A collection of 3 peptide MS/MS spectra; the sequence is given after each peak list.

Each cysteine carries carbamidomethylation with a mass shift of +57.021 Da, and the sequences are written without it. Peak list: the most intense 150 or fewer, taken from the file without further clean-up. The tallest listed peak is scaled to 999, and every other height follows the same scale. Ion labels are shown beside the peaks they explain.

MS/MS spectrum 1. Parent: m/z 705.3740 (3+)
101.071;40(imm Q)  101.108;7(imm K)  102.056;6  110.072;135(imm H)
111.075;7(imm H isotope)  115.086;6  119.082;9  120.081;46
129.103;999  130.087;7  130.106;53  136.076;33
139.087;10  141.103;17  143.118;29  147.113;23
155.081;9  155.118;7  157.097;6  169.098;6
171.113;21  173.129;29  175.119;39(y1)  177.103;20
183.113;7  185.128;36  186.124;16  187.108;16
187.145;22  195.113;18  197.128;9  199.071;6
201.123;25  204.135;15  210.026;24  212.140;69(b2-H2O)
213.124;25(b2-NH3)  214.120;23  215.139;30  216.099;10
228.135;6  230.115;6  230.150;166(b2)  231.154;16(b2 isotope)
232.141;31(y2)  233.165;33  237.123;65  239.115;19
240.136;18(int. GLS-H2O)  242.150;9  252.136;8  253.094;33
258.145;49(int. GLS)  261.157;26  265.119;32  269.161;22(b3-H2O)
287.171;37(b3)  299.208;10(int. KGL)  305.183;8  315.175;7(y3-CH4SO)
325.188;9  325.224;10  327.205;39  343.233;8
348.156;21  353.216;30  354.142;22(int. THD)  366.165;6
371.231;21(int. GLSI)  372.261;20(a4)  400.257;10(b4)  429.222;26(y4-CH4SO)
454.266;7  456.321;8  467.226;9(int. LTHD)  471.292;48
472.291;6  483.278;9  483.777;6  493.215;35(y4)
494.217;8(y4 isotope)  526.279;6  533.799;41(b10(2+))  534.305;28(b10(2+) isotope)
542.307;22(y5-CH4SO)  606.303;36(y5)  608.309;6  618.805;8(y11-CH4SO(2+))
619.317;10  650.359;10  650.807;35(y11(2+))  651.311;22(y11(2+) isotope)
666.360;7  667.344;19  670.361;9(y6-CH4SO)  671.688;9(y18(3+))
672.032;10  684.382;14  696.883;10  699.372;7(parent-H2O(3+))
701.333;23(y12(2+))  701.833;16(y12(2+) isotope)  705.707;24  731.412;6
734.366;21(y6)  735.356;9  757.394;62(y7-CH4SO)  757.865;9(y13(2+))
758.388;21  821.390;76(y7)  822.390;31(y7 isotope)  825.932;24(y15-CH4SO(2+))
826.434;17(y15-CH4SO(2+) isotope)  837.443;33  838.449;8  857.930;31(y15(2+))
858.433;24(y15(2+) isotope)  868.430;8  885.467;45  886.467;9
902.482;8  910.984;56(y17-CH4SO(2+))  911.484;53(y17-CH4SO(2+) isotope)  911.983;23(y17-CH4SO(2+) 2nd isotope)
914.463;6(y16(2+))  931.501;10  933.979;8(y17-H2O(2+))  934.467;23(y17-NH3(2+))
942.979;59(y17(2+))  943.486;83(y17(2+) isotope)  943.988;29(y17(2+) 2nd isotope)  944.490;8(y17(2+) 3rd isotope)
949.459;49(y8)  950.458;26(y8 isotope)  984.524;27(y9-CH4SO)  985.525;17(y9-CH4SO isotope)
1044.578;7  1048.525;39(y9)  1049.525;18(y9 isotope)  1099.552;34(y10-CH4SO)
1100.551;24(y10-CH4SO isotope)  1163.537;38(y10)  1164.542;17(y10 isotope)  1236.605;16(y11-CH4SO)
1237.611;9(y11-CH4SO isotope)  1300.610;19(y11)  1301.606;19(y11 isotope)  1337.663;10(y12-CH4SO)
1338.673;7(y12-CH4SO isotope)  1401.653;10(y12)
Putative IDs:
1. TKGLSILTHDVQSQLNM[Oxidation]GR (99%)
Formula: C88H152N28O30S | Theoretical neutral mass: 2113.0950 Da

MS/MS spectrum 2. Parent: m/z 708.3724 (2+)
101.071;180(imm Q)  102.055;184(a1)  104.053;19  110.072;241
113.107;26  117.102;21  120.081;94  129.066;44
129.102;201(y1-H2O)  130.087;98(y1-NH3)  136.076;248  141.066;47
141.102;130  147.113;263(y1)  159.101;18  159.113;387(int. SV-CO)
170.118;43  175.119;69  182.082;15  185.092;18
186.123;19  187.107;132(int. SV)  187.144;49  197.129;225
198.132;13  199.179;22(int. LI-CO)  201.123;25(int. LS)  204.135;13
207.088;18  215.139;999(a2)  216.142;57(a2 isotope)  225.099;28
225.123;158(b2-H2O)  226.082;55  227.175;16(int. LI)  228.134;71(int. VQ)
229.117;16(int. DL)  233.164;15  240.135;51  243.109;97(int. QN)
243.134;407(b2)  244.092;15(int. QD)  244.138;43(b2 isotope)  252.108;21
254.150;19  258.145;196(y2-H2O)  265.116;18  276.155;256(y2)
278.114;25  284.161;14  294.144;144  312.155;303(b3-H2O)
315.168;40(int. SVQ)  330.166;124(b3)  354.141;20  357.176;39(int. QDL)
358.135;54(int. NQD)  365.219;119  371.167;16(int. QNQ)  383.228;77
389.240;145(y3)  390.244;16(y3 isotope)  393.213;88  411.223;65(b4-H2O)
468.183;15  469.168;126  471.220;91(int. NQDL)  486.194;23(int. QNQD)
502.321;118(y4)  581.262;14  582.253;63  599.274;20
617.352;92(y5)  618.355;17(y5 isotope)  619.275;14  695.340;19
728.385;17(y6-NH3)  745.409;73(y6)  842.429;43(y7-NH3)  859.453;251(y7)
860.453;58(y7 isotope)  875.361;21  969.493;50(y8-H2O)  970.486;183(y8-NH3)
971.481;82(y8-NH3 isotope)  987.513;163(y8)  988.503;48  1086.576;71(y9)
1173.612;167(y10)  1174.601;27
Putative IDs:
1. ELSVQNQDLIEK (99%)
Formula: C60H102N16O23 | Theoretical neutral mass: 1414.7304 Da

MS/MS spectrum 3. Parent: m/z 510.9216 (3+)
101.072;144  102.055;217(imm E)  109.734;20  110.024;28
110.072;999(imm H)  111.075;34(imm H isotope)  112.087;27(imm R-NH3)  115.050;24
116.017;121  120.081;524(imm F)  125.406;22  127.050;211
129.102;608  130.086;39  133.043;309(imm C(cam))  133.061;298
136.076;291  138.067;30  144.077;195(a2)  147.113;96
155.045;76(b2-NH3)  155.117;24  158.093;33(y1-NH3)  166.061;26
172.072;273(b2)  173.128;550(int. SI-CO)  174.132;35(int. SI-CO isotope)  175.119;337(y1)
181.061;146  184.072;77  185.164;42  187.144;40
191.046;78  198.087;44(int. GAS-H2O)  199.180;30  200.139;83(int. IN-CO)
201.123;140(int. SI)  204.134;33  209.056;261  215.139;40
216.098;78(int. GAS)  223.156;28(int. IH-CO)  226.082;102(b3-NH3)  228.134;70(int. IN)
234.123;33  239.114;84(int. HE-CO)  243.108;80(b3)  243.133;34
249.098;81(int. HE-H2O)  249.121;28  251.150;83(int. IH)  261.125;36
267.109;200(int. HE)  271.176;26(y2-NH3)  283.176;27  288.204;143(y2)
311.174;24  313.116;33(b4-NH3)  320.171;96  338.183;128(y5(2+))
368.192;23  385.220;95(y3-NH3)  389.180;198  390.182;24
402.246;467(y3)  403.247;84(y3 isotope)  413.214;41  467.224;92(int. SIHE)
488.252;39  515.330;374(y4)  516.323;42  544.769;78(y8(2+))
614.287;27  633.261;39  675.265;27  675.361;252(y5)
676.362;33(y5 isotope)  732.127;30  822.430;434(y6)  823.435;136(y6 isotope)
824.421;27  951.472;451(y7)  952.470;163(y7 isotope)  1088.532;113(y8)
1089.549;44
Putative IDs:
1. NGASIHEFCINLR (99%)
Formula: C65H103N21O20S | Theoretical neutral mass: 1529.7409 Da

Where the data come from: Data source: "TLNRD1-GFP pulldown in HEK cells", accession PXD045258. Species of origin: Homo sapiens. Recorded for this sample: strain: HEK293T; material: cell lysate; genotype: transient expression of GFP-TLNRD1; treatment: GFP-TLNRD1 bait; medium: DMEM with 10% fetal bovine serum; extract: GFP-Trap pulldown. Digestion enzyme: trypsin. Measured on Orbitrap Fusion Lumos (HCD).